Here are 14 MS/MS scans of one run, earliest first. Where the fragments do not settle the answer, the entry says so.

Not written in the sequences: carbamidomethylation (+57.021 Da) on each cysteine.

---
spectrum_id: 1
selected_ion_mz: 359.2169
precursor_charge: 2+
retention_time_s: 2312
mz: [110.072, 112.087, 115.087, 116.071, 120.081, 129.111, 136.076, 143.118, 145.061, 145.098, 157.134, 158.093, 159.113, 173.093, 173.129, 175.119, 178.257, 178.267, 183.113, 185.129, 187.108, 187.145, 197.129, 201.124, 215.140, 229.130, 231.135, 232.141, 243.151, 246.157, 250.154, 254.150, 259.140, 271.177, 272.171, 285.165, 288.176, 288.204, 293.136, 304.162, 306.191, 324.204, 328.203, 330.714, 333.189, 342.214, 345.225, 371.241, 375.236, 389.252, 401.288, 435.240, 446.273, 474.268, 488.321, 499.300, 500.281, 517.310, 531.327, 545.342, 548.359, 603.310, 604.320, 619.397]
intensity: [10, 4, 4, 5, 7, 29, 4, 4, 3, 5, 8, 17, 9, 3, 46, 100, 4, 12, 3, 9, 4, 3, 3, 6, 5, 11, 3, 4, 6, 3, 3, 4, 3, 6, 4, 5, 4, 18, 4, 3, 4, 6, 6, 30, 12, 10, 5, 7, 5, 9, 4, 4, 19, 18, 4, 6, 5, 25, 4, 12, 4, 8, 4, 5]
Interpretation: ISAASLR
Match confidence: favoured
Observed mass: 716.419 Da
Ion assignments:
  112.087 Imm-R-NH3
  158.093 y1-NH3
  173.129 a2
  175.119 y1
  183.113 b2-H2O
  201.124 b2
  250.154 y5-H2O++
  254.150 b3-H2O
  271.177 y2-NH3
  288.204 y2
  375.236 y3
  446.273 y4
  499.300 y5-H2O
  500.281 y5-NH3
  517.310 y5

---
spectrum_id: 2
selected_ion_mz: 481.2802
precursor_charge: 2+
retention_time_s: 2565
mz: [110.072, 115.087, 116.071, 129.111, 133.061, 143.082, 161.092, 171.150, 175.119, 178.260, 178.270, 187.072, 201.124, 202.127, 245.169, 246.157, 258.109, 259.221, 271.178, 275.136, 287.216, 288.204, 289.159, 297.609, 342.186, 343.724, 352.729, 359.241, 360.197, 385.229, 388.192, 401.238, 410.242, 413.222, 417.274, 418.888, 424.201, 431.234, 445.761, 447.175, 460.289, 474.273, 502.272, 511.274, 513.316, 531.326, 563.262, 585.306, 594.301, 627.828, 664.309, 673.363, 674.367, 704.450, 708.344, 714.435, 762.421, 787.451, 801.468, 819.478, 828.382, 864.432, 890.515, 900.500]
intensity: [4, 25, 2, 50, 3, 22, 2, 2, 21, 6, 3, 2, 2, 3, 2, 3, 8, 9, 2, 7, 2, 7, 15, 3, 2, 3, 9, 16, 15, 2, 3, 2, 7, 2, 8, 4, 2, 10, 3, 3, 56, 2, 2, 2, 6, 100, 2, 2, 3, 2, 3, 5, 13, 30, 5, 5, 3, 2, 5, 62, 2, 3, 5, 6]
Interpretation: not identified
Observed mass: 960.546 Da
Seems to contain ions of: VGVNYAANR, charge 2, m/z 482.26; its peaks: y1 175.119, y2 289.159, y3 360.197, y4 431.234, y5 594.301, y6 708.344, y8 864.432

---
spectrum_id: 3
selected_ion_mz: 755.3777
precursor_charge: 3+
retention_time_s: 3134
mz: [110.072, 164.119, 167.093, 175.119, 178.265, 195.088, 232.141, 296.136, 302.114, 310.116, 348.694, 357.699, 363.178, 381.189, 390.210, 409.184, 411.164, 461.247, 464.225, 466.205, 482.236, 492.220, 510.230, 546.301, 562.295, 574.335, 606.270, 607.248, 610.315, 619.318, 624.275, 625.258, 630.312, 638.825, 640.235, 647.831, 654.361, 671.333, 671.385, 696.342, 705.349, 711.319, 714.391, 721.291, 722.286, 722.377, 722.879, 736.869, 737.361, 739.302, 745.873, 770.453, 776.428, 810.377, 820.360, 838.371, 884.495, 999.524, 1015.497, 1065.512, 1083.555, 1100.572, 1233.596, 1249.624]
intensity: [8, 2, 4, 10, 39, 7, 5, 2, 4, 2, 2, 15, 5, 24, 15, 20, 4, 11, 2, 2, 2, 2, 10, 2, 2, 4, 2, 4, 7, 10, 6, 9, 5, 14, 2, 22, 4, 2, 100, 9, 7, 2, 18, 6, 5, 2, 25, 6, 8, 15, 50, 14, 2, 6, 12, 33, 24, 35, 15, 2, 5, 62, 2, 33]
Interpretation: unknown
Observed mass: 2263.111 Da
Seems to contain ions of: VDGHTDNVPLAGTGR, charge 2, m/z 754.88; its peaks: y1 175.119, y2 232.141, y4 390.210, b4 409.184, y5 461.247, b5 510.230, y6 574.335, b6 625.258, y7 671.385, b7 739.302, y8 770.453, b8 838.371, y9 884.495, y10 999.524, y11 1100.572

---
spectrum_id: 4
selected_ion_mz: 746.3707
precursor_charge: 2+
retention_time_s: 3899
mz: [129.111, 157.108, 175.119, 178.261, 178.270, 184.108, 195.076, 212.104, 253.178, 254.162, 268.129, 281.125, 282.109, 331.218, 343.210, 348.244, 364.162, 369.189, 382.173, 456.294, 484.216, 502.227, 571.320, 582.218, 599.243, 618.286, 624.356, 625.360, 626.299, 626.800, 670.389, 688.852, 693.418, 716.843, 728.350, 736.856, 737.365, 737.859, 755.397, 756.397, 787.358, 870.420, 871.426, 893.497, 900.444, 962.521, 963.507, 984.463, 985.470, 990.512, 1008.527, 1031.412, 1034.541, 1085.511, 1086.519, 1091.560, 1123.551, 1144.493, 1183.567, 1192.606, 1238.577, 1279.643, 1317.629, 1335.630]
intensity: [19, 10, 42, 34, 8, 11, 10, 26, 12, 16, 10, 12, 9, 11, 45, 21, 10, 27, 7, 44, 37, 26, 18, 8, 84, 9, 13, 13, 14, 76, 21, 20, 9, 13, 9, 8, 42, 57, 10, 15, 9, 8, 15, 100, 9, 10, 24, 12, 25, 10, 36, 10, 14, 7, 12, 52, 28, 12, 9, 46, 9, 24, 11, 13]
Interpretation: no confident match
Observed mass: 1490.727 Da

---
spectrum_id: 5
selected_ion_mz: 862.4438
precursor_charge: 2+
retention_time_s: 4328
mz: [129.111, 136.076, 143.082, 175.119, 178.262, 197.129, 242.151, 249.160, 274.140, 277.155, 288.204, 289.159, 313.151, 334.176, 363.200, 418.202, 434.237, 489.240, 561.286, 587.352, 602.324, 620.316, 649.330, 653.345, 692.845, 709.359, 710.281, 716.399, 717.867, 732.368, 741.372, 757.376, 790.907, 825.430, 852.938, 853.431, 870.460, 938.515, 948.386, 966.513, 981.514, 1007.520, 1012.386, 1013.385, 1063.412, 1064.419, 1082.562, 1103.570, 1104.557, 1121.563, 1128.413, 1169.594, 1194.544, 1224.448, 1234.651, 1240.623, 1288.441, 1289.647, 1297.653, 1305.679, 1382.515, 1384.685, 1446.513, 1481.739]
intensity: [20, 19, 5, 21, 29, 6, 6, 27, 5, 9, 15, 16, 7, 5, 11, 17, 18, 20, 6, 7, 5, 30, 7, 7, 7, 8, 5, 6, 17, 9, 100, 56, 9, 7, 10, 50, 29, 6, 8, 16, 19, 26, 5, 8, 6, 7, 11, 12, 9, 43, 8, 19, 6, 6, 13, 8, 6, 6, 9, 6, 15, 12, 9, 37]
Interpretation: no reliable match
Observed mass: 1722.873 Da
Seems to contain ions of: AAVPSGASTGAHEAVELR, charge 2, m/z 861.94; its peaks: b2 143.082, y1 175.119, b3 242.151, y2 288.204, y5 587.352, y6 716.399, y9 981.514, y10 1082.562, y11 1169.594, y12 1240.623, y13 1297.653, y14 1384.685, y15 1481.739

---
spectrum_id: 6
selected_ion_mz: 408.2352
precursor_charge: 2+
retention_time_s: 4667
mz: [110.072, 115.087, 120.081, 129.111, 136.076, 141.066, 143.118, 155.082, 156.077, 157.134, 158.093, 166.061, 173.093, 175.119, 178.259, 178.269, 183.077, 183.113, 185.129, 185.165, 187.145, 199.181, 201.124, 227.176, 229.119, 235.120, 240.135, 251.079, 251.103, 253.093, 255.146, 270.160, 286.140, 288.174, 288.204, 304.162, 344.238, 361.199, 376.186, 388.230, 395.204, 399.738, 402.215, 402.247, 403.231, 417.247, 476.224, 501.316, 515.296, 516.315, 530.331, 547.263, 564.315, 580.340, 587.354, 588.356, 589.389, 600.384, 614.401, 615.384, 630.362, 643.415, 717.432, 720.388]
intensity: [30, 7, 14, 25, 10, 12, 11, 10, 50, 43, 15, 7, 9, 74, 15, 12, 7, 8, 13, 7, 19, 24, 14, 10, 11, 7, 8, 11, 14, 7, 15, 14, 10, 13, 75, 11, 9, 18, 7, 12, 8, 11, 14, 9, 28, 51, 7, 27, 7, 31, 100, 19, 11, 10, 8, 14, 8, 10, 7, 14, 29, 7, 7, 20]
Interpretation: EAVLDLR
Match confidence: probable
Chemical formula: C35H62N10O12
Observed mass: 814.456 Da
Order not shown by the fragments: E1-A2
Ion assignments:
  158.093 y1-NH3
  173.093 a2
  175.119 y1
  183.077 b2-H2O
  288.204 y2
  403.231 y3
  516.315 y4
  615.384 y5

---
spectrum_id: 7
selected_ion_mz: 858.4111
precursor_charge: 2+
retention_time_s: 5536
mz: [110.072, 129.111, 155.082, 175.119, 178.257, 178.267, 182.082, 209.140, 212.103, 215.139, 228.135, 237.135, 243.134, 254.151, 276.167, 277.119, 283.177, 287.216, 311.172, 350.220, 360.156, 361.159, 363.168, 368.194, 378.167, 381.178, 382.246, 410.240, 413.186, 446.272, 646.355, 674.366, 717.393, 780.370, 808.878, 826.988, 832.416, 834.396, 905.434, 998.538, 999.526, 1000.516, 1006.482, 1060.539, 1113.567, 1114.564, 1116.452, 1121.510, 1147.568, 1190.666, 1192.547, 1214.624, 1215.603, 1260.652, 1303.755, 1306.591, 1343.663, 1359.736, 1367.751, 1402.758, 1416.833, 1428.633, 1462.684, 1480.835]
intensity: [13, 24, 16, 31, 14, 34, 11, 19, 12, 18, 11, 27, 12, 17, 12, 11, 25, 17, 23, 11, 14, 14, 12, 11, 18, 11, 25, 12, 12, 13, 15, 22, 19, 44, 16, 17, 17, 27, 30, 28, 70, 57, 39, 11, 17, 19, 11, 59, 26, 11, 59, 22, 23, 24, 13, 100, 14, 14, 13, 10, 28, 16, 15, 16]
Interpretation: VGPGVNADTACGPMITR
Match confidence: secure
Chemical formula: C70H118N22O24S2
Protein's organism: Rhizobium etli
Observed mass: 1714.808 Da
Order not shown by the fragments: G12-I15
Ion assignments:
  175.119 y1
  212.103 int GPG
  254.151 b3
  276.167 y2
  283.177 a4
  311.172 b4
  368.194 int PGVN
  382.246 a5
  410.240 b5
  674.366 y6
  780.370 y15++
  808.878 y16++
  834.396 y7
  905.434 y8
  1006.482 y9
  1121.510 y10
  1192.547 y11
  1306.591 y12
  1462.684 y14

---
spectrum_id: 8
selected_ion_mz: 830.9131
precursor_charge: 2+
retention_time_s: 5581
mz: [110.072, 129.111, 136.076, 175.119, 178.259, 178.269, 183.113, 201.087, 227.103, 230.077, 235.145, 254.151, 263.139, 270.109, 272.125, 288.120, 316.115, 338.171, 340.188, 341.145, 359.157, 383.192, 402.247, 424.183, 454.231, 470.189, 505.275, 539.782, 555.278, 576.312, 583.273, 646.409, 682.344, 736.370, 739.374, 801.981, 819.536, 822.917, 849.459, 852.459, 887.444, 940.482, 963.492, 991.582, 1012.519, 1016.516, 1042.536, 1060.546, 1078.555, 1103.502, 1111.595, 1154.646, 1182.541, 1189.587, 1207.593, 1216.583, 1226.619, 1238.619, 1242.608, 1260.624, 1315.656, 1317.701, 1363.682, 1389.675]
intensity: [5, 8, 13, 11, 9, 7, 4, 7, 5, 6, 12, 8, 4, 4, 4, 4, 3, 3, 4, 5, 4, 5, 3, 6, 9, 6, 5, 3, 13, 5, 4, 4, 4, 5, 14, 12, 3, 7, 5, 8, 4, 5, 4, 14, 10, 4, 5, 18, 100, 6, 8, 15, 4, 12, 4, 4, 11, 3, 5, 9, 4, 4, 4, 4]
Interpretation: no peptide assigned
Observed mass: 1659.812 Da

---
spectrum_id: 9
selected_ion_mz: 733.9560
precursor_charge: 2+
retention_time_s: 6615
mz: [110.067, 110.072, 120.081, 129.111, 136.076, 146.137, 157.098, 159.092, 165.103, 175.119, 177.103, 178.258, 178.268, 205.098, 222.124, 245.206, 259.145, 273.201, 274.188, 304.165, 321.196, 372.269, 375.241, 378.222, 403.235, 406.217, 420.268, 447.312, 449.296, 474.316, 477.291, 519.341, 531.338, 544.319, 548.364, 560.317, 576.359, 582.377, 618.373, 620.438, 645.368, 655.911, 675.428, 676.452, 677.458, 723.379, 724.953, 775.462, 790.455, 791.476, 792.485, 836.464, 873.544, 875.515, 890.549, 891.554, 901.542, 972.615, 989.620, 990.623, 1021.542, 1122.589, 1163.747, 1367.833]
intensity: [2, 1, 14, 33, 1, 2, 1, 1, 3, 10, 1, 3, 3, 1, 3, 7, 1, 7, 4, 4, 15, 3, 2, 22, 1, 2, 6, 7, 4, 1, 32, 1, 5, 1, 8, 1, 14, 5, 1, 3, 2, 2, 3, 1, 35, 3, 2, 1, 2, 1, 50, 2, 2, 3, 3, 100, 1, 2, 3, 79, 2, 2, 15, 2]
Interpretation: no reliable match
Observed mass: 1465.897 Da

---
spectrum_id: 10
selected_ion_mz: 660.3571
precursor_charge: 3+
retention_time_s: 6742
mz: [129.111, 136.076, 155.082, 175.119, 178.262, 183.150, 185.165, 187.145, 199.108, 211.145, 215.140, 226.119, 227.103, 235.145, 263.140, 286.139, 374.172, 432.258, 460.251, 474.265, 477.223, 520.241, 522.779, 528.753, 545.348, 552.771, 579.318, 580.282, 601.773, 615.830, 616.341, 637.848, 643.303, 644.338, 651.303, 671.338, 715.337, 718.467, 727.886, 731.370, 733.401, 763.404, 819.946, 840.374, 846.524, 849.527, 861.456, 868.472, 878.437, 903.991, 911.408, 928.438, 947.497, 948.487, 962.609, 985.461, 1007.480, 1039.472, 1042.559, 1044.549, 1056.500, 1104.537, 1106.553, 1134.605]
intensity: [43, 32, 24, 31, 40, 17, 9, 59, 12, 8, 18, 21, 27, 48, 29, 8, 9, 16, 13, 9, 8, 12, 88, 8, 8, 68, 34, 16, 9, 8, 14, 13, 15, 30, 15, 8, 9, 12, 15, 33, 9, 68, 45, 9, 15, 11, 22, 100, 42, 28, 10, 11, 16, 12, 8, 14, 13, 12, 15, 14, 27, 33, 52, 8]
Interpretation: unassigned
Observed mass: 1978.049 Da

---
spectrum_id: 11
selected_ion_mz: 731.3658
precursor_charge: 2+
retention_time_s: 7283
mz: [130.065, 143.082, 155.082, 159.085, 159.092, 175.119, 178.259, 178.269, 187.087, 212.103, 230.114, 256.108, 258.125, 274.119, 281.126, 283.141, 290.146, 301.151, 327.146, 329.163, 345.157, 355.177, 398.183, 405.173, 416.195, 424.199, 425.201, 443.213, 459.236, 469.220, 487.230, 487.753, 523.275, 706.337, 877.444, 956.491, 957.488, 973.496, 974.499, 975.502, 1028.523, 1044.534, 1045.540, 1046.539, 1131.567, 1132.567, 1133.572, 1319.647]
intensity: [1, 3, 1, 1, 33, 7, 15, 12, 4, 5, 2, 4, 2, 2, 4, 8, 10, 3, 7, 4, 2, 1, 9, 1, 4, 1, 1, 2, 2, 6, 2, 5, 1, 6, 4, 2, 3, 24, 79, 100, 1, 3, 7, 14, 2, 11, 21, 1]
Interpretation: unknown
Observed mass: 1460.717 Da
Seems to contain ions of: AAWSAPGISTLDDR, charge 2, m/z 730.36; its peaks: b2 143.082, y1 175.119, y2 290.146, b3 329.163, y3 405.173, b4 416.195, b5 487.230, y6 706.337, y9 973.496, y10 1044.534, y11 1131.567

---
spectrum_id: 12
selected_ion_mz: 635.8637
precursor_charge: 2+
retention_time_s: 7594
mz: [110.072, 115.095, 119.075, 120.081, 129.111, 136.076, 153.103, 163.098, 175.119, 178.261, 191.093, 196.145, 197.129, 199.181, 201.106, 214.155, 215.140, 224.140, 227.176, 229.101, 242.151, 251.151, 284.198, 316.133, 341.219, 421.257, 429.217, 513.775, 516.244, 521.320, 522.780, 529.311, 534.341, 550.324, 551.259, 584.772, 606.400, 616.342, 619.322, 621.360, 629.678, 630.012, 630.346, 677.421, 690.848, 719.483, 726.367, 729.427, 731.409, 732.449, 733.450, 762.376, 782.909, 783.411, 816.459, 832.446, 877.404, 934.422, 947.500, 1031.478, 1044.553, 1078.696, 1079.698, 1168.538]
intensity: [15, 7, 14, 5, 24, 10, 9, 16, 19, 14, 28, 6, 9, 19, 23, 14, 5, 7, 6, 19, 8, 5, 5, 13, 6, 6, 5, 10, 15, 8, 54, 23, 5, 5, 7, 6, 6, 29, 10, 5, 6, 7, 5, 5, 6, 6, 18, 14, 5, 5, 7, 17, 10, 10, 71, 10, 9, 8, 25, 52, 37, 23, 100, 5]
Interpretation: LLPMSLSPASVR
Match confidence: secure
Chemical formula: C56H99N15O16S
Protein's organism: Rhizobium etli
Observed mass: 1269.713 Da
Order not shown by the fragments: P8-V11
Ion assignments:
  175.119 y1
  199.181 a2
  227.176 b2
  316.133 int PMS
  429.217 int LPMS
  513.775 y10-H2O++
  522.780 y10++
  529.311 y5
  616.342 y6
  729.427 y7
  816.459 y8
  947.500 y9
  1044.553 y10
Another precursor seems to contribute: QLVIAVLHPGDGSGSALDR, charge 3, m/z 635.68; its peaks: b2 242.151, b3 341.219, y8 762.376, y9 877.404, y10 934.422, y11 1031.478, y12 1168.538

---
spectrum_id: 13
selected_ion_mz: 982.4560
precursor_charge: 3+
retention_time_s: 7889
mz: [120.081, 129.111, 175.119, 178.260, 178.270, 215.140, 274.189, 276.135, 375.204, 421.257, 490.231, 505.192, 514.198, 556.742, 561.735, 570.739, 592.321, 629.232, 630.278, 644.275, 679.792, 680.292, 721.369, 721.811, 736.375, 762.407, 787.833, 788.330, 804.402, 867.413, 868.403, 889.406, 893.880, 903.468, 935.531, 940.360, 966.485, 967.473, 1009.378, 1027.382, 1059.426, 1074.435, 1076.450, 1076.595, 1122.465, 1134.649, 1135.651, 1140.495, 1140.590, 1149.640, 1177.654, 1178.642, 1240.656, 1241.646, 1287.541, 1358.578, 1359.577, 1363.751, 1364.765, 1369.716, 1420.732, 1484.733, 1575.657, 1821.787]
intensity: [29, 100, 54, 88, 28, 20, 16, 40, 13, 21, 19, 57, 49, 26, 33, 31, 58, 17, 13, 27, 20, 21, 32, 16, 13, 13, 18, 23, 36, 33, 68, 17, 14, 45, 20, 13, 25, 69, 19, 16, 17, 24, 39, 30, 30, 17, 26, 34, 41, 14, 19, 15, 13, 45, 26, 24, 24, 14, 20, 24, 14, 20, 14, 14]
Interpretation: no confident match
Observed mass: 2944.346 Da

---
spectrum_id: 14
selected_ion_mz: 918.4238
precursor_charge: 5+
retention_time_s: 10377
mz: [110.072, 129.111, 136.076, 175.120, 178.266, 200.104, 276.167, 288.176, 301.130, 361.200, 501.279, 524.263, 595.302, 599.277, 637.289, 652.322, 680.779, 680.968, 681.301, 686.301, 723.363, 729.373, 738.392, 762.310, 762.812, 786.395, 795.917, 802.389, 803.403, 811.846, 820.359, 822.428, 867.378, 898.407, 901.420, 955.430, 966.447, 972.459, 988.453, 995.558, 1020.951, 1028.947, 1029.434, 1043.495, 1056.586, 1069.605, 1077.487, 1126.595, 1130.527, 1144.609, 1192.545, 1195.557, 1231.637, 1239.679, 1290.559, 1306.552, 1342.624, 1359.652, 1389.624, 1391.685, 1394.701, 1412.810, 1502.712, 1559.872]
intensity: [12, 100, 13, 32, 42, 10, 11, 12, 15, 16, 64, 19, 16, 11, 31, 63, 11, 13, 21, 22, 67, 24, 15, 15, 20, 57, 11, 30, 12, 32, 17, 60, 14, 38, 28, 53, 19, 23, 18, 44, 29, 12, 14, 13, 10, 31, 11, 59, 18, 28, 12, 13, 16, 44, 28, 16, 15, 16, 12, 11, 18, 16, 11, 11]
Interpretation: not identified
Observed mass: 4587.083 Da

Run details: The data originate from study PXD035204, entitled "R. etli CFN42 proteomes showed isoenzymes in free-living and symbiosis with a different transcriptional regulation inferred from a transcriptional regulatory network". The sample material stems from Rhizobium etli CFN 42. Sample conditions: strain: CFN42; material: free-living cells; setting: free-living culture; time: 6 h growth; medium: minimal medium with ammonium chloride and succinate. The digestion used trypsin. The measurements used LTQ as the mass spectrometer and HCD for fragmentation.